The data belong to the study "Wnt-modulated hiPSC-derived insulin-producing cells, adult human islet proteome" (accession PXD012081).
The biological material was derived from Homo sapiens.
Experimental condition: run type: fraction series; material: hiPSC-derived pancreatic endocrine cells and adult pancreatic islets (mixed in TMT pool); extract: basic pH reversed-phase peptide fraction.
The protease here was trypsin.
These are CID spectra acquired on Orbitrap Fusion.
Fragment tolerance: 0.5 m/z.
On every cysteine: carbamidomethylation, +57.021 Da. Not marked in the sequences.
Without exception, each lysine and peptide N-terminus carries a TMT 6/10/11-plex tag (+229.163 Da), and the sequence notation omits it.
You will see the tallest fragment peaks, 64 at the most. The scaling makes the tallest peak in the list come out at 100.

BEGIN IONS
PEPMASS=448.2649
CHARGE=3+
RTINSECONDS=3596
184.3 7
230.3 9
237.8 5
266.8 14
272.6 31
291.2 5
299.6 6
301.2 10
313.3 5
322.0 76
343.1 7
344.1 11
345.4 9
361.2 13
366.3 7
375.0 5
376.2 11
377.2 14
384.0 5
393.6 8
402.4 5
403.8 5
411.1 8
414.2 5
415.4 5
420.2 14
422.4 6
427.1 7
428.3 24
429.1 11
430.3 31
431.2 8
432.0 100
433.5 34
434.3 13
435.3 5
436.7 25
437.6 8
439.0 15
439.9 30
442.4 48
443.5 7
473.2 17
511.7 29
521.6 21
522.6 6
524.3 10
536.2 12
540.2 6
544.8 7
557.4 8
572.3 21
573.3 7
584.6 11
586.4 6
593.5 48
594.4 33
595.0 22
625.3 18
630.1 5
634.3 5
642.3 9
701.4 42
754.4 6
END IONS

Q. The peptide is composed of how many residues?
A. The peptide has 9 residues.

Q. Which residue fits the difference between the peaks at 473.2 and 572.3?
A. Peak-to-peak difference 99.1; matches valine (V), residue mass 99.1.

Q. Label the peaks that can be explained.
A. {"322.0": "y5^2+", "442.4": "precursor-H2O^3+", "701.4": "b4", "428.3": "y3", "572.3": "b3", "473.2": "b2", "536.2": "b7^2+", "524.3": "y4-NH3", "642.3": "y5", "573.3": "b3 M+1", "754.4": "y6-NH3"}

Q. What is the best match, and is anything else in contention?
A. GWVETLRPR (secure)